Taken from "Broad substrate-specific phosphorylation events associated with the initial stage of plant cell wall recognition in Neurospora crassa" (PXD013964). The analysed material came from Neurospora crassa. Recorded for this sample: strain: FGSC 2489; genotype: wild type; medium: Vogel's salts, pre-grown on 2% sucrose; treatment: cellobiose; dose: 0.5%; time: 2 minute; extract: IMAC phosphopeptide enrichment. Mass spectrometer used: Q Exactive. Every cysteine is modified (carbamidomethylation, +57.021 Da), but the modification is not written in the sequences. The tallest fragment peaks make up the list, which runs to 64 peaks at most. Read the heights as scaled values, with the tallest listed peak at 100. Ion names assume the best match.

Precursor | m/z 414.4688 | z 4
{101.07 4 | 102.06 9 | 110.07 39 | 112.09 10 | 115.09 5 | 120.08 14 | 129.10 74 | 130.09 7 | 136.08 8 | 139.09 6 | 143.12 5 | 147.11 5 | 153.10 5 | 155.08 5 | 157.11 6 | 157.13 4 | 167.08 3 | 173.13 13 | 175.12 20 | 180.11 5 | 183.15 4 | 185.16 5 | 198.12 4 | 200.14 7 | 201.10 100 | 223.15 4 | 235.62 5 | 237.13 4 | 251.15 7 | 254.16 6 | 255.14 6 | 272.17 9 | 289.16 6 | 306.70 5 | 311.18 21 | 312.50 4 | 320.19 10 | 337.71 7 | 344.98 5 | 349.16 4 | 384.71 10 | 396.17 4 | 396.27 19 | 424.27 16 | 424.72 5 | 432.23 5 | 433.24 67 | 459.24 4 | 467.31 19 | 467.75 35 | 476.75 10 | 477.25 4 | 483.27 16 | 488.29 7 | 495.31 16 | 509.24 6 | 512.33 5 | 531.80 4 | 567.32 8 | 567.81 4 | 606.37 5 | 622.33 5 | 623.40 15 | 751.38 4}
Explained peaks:
  175.12 y1 +R
  272.17 y2 +P
  483.27 y4 +PN
  320.19 y5++ +R
  384.71 y6++ +E
  433.24 y7++ +P
  289.16 y7+++
  254.16 b2 +RP
  311.18 b3 +G
  424.27 b4 +I
  495.31 b5 +A
  623.40 b6 +K
  157.11 y1-H2O
  255.14 y2-NH3
  622.33 y5-NH3
  751.38 y6-NH3
  424.72 y7-NH3++
  467.75 y8-H3PO4++
  531.80 y9-H3PO4++
  567.32 y10-H3PO4++
  237.13 b2-NH3
  606.37 b6-NH3
  396.27 a4
  467.31 a5
  102.06 E immonium
  112.09 R-NH3 immonium
  567.81 y10-H3PO4++ M+1
Possible identities:
* RPGIAKS[Phospho]PERPNPR (0.99)
Molecular formula: C67H116N25O22P
Error: -0.2 ppm
Intensity explained: 47%
Bonds covered: 11 of 13
Measured neutral mass: 1653.846 Da